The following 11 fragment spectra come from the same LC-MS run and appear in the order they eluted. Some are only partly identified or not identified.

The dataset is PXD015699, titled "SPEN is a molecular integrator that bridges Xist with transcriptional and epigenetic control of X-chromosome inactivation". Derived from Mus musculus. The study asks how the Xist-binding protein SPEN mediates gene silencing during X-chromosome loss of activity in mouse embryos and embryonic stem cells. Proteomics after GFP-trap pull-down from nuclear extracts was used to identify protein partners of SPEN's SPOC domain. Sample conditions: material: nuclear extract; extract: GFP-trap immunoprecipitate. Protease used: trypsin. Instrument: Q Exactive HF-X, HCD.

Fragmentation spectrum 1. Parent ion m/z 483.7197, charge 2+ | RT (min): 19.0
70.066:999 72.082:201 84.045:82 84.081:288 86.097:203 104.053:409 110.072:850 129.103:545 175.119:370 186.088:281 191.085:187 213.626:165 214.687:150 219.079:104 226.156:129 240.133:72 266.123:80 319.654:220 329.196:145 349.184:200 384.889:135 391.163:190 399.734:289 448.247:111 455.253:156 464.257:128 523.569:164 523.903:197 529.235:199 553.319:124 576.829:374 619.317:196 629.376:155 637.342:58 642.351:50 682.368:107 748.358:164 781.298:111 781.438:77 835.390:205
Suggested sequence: MSENGVSSR - 99%
Elemental formula: C36H63N13O16S
Order taken from the database: N4-G5
What each peak is: 175.119: y1, 349.184: y3, 448.247: y4, 619.317: y6, 748.358: y7, 835.390: y8, 219.079: b2, 191.085: a2, 72.082: V immonium, 84.045: E-H2O immonium, 104.053: M immonium

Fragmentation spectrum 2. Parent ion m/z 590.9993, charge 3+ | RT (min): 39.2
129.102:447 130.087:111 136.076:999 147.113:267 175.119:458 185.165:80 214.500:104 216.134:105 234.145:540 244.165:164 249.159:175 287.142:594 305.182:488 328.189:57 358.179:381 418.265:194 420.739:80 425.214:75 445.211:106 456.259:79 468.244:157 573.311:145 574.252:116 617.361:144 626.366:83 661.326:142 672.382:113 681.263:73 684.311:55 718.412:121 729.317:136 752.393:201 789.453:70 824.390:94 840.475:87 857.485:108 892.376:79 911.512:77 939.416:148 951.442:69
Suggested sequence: LAARPYPAAAATGGVASVK - 90%
Elemental formula: C79H131N23O23
Order taken from the database: L1-Y6, P7-A8, G13-V18
What each peak is: 147.113: y1, 617.361: y7, 718.412: y8, 789.453: y9, 672.382: b6, 840.475: b8, 420.739: b8(2+), 911.512: b9, 456.259: b9(2+), 129.102: y1-H2O, 130.087: y1-NH3, 358.179: internal PYP, 136.076: Y immonium

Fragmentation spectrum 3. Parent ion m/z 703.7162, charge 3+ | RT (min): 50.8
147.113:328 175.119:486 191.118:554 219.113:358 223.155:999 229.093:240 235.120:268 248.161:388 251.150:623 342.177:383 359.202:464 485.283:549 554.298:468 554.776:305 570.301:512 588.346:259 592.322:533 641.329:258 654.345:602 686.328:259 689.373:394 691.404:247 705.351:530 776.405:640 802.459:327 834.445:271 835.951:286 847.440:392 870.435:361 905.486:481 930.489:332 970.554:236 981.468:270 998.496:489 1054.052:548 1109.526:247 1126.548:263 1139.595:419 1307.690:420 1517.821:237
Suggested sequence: HINNLPLPAPHAQYAIPSR - 99%
Elemental formula: C96H149N29O25
Order taken from the database: H1-I2, N3-L5, P8-A9, P10-H11, Q13-I16, P17-S18
What each peak is: 175.119: y1, 359.202: y3, 834.445: y7, 905.486: y8, 1139.595: y10, 570.301: y10(2+), 1307.690: y12, 654.345: y12(2+), 1517.821: y14, 251.150: b2, 592.322: b5, 689.373: b6, 802.459: b7, 970.554: b9, 342.177: y3-NH3, 223.155: a2, 229.093: internal NN, 235.120: internal PH

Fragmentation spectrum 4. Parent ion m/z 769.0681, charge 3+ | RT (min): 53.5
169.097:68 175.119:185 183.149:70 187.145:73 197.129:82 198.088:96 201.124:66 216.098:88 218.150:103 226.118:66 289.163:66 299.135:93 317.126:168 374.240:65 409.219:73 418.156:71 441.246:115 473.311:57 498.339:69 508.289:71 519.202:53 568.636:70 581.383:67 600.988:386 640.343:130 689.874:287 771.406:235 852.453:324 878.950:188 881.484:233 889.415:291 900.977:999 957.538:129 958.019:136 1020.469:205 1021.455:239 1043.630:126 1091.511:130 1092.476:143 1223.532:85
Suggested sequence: SSENIDKDMNKGPFVAVVGVAK - 60%
What each peak is: 218.150: y2, 374.240: y4, 473.311: y5, 1043.630: y11, 418.156: b4, 201.124: y2-NH3

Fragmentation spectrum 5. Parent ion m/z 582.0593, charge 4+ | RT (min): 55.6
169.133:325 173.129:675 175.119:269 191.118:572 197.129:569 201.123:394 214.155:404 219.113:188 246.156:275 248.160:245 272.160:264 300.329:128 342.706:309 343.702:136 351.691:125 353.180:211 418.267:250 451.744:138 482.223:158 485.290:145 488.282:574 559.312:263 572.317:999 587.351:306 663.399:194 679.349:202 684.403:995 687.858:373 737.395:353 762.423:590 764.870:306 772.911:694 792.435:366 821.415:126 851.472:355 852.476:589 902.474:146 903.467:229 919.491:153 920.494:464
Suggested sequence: [Gln->pyro-Glu]-QALHSGQNHLKEMAIPVLEAR - 90%
Elemental formula: C101H165N31O30S
Order taken from the database: Q1-A14, L18-E19
What each peak is: 175.119: y1, 246.156: y2, 488.282: y4, 587.351: y5, 684.403: y6, 342.706: y6(2+), 764.870: b14(2+), 821.415: b15(2+)

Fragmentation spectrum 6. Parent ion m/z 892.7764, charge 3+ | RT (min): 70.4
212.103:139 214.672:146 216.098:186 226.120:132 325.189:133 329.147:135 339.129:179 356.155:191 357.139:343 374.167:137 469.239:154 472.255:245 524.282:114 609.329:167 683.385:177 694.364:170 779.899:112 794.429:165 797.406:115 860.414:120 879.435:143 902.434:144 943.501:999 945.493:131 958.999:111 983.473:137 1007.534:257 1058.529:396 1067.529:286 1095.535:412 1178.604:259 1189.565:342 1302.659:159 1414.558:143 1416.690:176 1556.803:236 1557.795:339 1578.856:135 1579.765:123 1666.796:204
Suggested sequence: QSSALGPAGQLSYNLMDPYSHQALK - 90%
Elemental formula: C117H182N32O38S
Order taken from the database: Q1-S2, S3-A4, G6-L11, P18-Y19, S20-K25
What each peak is: 683.385: y6, 943.501: y8, 472.255: y8(2+), 1058.529: y9, 1189.565: y10, 1302.659: y11, 1416.690: y12, 1579.765: y13, 1666.796: y14, 1095.535: y20(2+), 216.098: b2, 374.167: b4, 1178.604: y22-H2O(2+), 356.155: b4-H2O, 357.139: b4-NH3, 469.239: b5-H2O, 879.435: b10-H2O, 226.120: internal GPA

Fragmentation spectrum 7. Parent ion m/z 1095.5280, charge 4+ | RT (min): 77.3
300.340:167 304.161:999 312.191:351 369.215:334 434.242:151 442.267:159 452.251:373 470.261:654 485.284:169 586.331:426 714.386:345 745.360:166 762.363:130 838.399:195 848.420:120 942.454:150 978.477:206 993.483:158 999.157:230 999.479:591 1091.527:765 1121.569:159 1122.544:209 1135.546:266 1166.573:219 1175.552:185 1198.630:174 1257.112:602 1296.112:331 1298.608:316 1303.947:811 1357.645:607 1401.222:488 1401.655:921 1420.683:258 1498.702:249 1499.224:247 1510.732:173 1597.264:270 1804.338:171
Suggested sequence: TPIGTPAMNMATPTPGHIMSMTPEQLQAWRWEREIDER - 90%
Elemental formula: C189H296N54O58S4
Order taken from the database: T1-I3, P6-M10, A11-T12, P13-T14, P15-H17, M19-D36, E37-R38
What each peak is: 304.161: y2, 1296.112: y20(2+), 999.157: y24(3+), 1597.264: y26(2+), 1122.544: y28(3+), 1303.947: y33(3+), 312.191: b3, 369.215: b4, 470.261: b5, 838.399: b17(2+), 452.251: b5-H2O, 442.267: a5

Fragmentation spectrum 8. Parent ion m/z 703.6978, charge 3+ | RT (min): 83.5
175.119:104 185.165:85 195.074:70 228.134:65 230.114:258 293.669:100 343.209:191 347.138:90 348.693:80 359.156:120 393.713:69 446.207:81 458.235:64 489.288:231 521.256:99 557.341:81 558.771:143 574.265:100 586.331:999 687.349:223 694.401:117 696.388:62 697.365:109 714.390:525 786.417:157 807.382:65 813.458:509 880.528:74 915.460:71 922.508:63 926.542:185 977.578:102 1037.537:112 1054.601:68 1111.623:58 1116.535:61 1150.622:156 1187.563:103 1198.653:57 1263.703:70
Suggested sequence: TQEWGLMILDEVHTIPAR - 99%
Elemental formula: C94H149N25O28S
Order taken from the database: T1-Q2, W4-M7, E11-V12, T14-I15, P16-A17
What each peak is: 175.119: y1, 343.209: y3, 557.341: y5, 694.401: y6, 922.508: y8, 1037.537: y9, 1150.622: y10, 1263.703: y11, 230.114: b2, 359.156: b3

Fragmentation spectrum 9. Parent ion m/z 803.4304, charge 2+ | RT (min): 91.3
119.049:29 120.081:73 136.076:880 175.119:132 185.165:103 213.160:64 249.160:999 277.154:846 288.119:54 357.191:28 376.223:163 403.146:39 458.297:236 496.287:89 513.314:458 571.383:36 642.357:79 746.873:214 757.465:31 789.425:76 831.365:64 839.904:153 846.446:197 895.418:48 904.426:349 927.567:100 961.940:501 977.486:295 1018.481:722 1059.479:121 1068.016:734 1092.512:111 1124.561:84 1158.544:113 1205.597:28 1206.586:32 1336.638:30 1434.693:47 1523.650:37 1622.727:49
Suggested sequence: YDSEAIGLWLPLTK - 90%
Elemental formula: C76H116N16O22
Order taken from the database: Y1-I6, G7-L8, P11-K14
What each peak is: 458.297: y4, 571.383: y5, 757.465: y6, 927.567: y8, 136.076: Y immonium

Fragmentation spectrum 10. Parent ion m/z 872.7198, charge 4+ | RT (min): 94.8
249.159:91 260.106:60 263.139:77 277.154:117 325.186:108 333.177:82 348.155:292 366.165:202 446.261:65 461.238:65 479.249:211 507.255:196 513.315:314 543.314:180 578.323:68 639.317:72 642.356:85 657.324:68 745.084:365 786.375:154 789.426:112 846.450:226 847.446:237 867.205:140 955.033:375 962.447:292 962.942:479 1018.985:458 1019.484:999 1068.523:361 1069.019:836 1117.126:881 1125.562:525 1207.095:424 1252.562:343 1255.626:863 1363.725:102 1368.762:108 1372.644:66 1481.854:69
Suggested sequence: VQISRDGQELEPQVGEQLLQLWERLPLGEK - 90%
Elemental formula: C154H251N43O49
Order taken from the database: V1-E9, L10-E11, P12-V14, G15-L18, Q20-L25, G28-K30
What each peak is: 333.177: y3, 446.261: y4, 543.314: y5, 1368.762: y11, 1481.854: y12, 955.033: y16(2+), 1117.126: y19(2+), 745.084: y19(3+), 507.255: b9(2+), 1255.626: b11, 325.186: internal PQV
Likely also present: TTYLVLDEADRMLDMGFEPQIR [z=3] - 366.165: b3, 479.249: b4, 513.315: y4, 578.323: b5, 642.356: y5, 789.426: y6, 846.450: y7

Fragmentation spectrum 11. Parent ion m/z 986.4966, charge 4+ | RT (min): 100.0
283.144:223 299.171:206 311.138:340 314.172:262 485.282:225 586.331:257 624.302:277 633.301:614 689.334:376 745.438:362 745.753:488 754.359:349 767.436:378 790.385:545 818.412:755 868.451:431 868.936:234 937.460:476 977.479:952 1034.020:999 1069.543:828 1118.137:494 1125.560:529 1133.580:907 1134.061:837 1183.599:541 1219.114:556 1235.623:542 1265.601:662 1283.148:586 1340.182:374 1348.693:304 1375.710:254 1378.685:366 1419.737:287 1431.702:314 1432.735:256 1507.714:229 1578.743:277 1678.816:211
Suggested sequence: SRGMGTVTFEQAIEAVQAISMFNGQFLFDRPMHVK - 90%
Elemental formula: C175H272N48O50S3
Order taken from the database: S1-V7, E10-A12, S20-M21, F22-D29, R30-K35
What each peak is: 767.436: y6, 868.451: y14(2+), 977.479: y16(2+), 1034.020: y17(2+), 1069.543: y18(2+), 1133.580: y19(2+), 1283.148: y22(2+), 689.334: b7, 790.385: b8, 937.460: b9, 1265.601: b12, 633.301: b12(2+), 1378.685: b13, 1507.714: b14, 754.359: b14(2+), 1578.743: b15, 624.302: b12-H2O(2+), 299.171: internal AVQ, 314.172: internal AIE